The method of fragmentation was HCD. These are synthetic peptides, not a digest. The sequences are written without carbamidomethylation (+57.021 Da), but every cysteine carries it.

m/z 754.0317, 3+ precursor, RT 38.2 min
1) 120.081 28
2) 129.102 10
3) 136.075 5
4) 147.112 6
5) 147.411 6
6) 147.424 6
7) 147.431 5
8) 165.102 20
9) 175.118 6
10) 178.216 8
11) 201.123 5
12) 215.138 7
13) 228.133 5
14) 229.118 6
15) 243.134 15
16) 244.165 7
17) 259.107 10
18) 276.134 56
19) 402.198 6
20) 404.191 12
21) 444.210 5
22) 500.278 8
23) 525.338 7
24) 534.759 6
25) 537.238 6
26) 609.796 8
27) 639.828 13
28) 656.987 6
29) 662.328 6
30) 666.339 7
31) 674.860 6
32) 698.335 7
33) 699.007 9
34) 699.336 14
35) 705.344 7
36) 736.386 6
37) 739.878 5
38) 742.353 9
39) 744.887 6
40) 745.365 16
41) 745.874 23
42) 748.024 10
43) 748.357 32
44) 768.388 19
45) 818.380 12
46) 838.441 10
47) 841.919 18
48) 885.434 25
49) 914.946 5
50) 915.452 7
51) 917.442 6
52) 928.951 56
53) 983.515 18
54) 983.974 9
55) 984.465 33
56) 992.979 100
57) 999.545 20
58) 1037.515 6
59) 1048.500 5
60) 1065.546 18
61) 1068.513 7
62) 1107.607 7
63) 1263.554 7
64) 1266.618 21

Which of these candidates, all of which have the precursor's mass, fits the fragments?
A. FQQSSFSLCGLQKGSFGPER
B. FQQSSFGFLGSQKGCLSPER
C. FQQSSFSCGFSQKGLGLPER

B
Count the b and y ions that match: 8 for A, 12 for B and 8 for C.

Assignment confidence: 99%
Assignments: 992.979 (y18++), 928.951 (y17++), 276.134 (b2), 984.465 (y18-NH3++), 748.357 (parent-NH3+++), 120.081 (imm. F), 885.434 (y16++), 768.388 (y14++), 841.919 (y15++), 818.380 (y7), 404.191 (b3), 259.107 (b2-NH3), 748.024 (parent-H2O+++), 983.974 (y18-H2O++), 609.796 (y11++), 666.339 (y12++), 175.118 (y1), 201.123 (int LS), 1048.500 (y19-NH3++), 739.878 (y13++)